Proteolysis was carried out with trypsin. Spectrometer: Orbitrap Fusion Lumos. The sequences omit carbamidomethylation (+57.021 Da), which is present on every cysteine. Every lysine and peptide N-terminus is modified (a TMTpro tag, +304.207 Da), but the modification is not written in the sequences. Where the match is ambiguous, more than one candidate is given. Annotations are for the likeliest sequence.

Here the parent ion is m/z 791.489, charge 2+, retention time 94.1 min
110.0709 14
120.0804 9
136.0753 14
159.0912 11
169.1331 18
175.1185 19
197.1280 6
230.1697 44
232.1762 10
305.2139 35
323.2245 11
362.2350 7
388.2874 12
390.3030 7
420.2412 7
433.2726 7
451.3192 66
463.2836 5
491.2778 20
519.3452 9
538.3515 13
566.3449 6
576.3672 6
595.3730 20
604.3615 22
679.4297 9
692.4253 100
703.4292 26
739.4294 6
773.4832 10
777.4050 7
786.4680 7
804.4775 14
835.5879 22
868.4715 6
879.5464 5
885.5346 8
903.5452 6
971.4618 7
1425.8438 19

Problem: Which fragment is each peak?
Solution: y1 451.3192; intact tag 305.2139; b4 703.4292; b3 604.3615; b2 491.2778; b5 804.4775; y3 679.4297; b6-H2O 885.5346; b5-H2O 786.4680; b1 362.2350; b6 903.5452; a3 576.3672; y2 566.3449; y5 879.5464; a2 463.2836

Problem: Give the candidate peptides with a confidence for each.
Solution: GELVTVLDK, probability 99%

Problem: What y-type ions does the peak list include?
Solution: y1, y2, y3 and y5.